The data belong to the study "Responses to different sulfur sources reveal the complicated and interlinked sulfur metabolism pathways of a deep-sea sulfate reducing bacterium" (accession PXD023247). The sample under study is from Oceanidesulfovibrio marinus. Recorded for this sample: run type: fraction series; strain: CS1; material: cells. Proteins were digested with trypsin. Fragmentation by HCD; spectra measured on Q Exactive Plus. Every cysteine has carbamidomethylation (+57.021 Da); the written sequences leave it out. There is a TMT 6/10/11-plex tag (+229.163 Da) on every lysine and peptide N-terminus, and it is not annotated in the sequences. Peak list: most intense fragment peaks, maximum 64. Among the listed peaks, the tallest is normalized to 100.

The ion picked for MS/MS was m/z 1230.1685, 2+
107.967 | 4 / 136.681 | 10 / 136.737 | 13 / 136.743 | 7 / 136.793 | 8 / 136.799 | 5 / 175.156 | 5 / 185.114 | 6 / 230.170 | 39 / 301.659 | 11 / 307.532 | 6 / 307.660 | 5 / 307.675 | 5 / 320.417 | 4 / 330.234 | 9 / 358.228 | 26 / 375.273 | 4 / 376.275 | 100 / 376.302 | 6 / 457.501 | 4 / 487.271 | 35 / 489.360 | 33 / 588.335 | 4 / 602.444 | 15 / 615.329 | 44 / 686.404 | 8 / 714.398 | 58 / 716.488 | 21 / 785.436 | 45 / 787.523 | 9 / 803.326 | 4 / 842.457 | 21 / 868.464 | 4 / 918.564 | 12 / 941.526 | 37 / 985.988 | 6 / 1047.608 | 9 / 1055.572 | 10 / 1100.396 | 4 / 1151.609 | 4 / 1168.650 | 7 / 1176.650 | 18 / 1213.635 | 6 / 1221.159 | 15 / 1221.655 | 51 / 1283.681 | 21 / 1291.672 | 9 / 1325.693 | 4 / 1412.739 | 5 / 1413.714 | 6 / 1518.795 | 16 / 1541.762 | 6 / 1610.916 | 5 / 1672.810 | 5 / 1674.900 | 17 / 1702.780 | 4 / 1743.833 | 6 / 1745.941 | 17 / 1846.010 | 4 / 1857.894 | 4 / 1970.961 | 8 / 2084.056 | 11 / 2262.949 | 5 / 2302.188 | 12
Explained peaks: 376.275 is y1; 714.398 is b4; 1221.655 is precursor-NH3++; 785.436 is b5; 615.329 is b3; 230.170 is cleaved tag; 941.526 is b7; 487.271 is b2; 489.360 is y2; 358.228 is b1; 716.488 is y4; 1283.681 is b10; 842.457 is b6; 1176.650 is y8; 1745.941 is y14; 1674.900 is y13; 1518.795 is y11; 602.444 is y3; 1221.159 is precursor-H2O++; 918.564 is y6; 2084.056 is b17; 1055.572 is b8; 1047.608 is y7; 1291.672 is y9; 787.523 is y5; 330.234 is a1; 1970.961 is b16; 686.404 is a4; 1168.650 is b9; 1743.833 is b14; 1541.762 is b12; 1672.810 is b13; 1857.894 is b15
Possible identities:
#1 QEQVAGVNLDEEMANLIK (0.99)
Modifications: only the fixed ones; Elemental formula: C100[13C]8H181N25[15N]2O35S; Cleavages seen: 17 of 17; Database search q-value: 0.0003; Organism: Oceanidesulfovibrio marinus; Stretches of unproven order: none